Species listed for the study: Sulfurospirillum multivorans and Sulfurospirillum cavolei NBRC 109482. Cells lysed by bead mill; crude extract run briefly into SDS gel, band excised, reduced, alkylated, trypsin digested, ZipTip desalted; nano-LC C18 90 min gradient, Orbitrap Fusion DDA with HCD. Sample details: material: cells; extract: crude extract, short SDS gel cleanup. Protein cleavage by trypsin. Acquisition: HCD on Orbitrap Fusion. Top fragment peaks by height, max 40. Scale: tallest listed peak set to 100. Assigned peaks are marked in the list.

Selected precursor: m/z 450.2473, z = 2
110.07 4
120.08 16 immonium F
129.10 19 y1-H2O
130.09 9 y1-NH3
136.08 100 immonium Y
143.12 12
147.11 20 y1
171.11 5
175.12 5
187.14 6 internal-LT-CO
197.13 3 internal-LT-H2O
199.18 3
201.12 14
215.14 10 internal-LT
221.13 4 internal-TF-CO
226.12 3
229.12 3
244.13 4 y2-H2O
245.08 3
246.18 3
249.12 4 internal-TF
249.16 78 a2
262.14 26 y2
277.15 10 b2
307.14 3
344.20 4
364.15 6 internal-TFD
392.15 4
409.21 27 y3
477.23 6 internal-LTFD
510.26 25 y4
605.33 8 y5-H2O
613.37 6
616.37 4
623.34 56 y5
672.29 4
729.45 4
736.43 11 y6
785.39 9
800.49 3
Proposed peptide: YILTFDK 0.99
Mods: none
Molecular formula: C44H66N8O12
Share of listed intensity explained: 83%
Bond coverage: 6 of 6
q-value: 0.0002
Protein: Ribosome maturation factor RimM (rimM, A0AA86APZ8)
Position in protein: 156-162